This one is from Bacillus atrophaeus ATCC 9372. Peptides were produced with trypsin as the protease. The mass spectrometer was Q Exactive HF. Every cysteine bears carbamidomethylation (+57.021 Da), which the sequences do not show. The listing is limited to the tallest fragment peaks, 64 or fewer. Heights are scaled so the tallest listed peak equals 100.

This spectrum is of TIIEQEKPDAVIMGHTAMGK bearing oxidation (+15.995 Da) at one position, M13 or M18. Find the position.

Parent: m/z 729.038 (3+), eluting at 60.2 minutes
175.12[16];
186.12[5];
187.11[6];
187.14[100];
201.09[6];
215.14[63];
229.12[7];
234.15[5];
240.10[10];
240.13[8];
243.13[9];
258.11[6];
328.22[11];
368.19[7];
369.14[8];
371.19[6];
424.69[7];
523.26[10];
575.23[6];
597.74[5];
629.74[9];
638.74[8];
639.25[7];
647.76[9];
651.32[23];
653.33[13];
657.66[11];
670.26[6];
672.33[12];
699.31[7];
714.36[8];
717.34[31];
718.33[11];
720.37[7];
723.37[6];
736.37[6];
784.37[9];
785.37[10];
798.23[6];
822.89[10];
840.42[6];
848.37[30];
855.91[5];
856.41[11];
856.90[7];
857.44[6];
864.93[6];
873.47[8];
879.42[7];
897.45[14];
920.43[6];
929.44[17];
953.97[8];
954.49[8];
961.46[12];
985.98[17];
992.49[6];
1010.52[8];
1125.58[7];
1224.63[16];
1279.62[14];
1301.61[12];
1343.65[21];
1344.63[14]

Take y5 at 523.26 and y7 at 717.34: this evidence fits M18 and not M13. The modification is placed on M18, which gives TIIEQEKPDAVIMGHTAM[+15.9949]GK.

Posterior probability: 99%
Annotated peaks: 186.12 [y2-H2O], 187.11 [y2-NH3], 187.14 [a2], 215.14 [b2], 240.10 [int. EQ-H2O], 243.13 [int. IE], 258.11 [int. EQ], 328.22 [b3], 371.19 [int. IEQ], 424.69 [y8++], 523.26 [y5], 653.33 [y7-CH4SO], 657.66 [y18+++], 672.33 [y13++], 699.31 [y7-H2O], 714.36 [b6], 717.34 [y7], 723.37 [prec-NH3+++], 736.37 [y14++], 784.37 [y8-CH4SO], 848.37 [y8], 855.91 [y16-H2O++], 856.41 [y16-NH3++], 864.93 [y16++], 897.45 [y17-CH4SO++], 920.43 [y17-H2O++], 929.44 [y17++], 961.46 [y9], 985.98 [y18++], 1125.58 [b10], 1224.63 [b11], 1343.65 [y13]